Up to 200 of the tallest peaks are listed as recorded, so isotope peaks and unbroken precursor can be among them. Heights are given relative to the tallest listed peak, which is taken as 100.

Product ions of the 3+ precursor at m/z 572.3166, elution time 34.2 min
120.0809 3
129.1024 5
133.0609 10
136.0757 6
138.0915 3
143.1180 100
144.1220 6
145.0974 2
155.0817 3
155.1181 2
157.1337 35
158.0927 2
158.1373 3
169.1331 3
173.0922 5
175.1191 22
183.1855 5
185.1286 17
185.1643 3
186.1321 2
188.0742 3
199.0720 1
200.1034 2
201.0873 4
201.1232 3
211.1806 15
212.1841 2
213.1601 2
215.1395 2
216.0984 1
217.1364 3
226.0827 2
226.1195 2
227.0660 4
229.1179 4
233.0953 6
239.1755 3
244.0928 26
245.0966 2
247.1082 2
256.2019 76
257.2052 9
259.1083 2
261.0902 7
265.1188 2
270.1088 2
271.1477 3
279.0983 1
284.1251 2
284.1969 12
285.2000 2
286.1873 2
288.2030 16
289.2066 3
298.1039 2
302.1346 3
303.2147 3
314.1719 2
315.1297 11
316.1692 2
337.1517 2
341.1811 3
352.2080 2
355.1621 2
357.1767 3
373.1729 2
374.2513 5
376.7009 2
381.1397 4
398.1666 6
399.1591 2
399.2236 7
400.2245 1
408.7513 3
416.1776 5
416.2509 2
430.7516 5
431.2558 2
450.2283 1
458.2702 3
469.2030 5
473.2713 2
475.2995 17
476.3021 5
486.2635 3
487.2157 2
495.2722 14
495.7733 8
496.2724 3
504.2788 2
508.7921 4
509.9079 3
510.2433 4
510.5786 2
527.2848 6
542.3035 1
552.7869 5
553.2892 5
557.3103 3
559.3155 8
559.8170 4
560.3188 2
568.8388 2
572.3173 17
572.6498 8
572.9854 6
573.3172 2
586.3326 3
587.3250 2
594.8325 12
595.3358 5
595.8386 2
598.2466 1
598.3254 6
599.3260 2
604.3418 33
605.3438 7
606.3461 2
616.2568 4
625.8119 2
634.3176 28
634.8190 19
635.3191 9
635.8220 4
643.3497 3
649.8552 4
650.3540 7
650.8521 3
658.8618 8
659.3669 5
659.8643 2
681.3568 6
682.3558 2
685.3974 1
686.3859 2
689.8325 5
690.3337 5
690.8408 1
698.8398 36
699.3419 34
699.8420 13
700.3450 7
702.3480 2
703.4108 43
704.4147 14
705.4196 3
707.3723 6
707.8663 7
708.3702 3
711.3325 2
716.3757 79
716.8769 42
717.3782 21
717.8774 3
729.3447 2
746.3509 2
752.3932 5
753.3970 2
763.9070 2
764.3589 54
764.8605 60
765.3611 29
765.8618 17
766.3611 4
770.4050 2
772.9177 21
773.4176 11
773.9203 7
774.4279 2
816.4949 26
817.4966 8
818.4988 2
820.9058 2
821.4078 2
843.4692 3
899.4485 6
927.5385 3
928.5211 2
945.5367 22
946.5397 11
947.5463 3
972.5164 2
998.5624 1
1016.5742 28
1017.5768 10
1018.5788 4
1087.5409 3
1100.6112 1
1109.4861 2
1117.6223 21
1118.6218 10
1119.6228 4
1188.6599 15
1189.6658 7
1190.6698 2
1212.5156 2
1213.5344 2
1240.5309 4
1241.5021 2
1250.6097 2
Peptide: (cam)-LIDQATAEIVETAKR
Chance of being right: 0.80
Measured neutral mass: 1713.928 Da
Assigned peaks: [(143.1180, "a1"), (144.1220, "a1 13C"), (145.0974, "int(AT-CO)"), (155.0817, "int(AT-H2O)"), (158.0927, "y1-NH3"), (173.0922, "int(AT)"), (175.1191, "y1"), (185.1643, "int(IV-CO)"), (200.1034, "int(QA)"), (201.0873, "int(AE)"), (201.1232, "int(ID-CO)"), (213.1601, "int(IV)"), (216.0984, "int(DQ-CO)"), (229.1179, "int(ID)"), (244.0928, "int(DQ)"), (245.0966, "int(DQ) 13C"), (256.2019, "a2"), (257.2052, "a2 13C"), (284.1251, "int(TAE-H2O)"), (284.1969, "b2"), (285.2000, "b2 13C"), (286.1873, "y2-NH3"), (302.1346, "int(TAE)"), (303.2147, "y2"), (314.1719, "int(AEI)"), (315.1297, "int(DQA)"), (352.2080, "y6++"), (357.1767, "int(IDQ)"), (373.1729, "int(ATAE)"), (374.2513, "y3"), (399.2236, "b3"), (400.2245, "b3 13C"), (408.7513, "y7++"), (416.1776, "int(DQAT)"), (458.2702, "y4-NH3"), (473.2713, "y8++"), (475.2995, "y4"), (476.3021, "y4 13C"), (508.7921, "y9++"), (527.2848, "b4"), (559.3155, "y10++"), (559.8170, "y10++ 13C"), (560.3188, "y10++ 13C2"), (572.3173, "precursor+++"), (572.6498, "precursor+++ 13C"), (572.9854, "precursor+++ 13C2"), (573.3172, "precursor+++ 13C3"), (586.3326, "y5-H2O"), (594.8325, "y11++"), (595.3358, "y11++ 13C"), (595.8386, "y11++ 13C2"), (598.3254, "b5"), (599.3260, "b5 13C"), (604.3418, "y5"), (605.3438, "y5 13C"), (606.3461, "y5 13C2"), (649.8552, "y12-H2O++"), (650.3540, "y12-NH3++"), (650.8521, "y12-NH3++ 13C"), (658.8618, "y12++"), (659.3669, "y12++ 13C"), (659.8643, "y12++ 13C2"), (681.3568, "b6-H2O"), (682.3558, "b6-H2O 13C"), (685.3974, "y6-H2O"), (686.3859, "y6-NH3"), (703.4108, "y6"), (704.4147, "y6 13C"), (705.4196, "y6 13C2"), (707.3723, "y13-H2O++"), (707.8663, "y13-NH3++"), (708.3702, "y13-NH3++ 13C"), (716.3757, "y13++"), (716.8769, "y13++ 13C"), (717.3782, "y13++ 13C2"), (717.8774, "y13++ 13C3"), (752.3932, "b7-H2O"), (753.3970, "b7-H2O 13C"), (763.9070, "y14-H2O++"), (770.4050, "b7"), (772.9177, "y14++"), (773.4176, "y14++ 13C"), (773.9203, "y14++ 13C2"), (774.4279, "y14++ 13C3"), (816.4949, "y7"), (817.4966, "y7 13C"), (818.4988, "y7 13C2"), (899.4485, "b8"), (945.5367, "y8"), (946.5397, "y8 13C"), (947.5463, "y8 13C2"), (998.5624, "y9-H2O"), (1016.5742, "y9"), (1017.5768, "y9 13C"), (1018.5788, "y9 13C2"), (1117.6223, "y10"), (1118.6218, "y10 13C"), (1119.6228, "y10 13C2"), (1188.6599, "y11"), (1189.6658, "y11 13C"), (1190.6698, "y11 13C2")]

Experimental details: Experimental condition: method: data-dependent acquisition. Protease: trypsin. These are HCD spectra.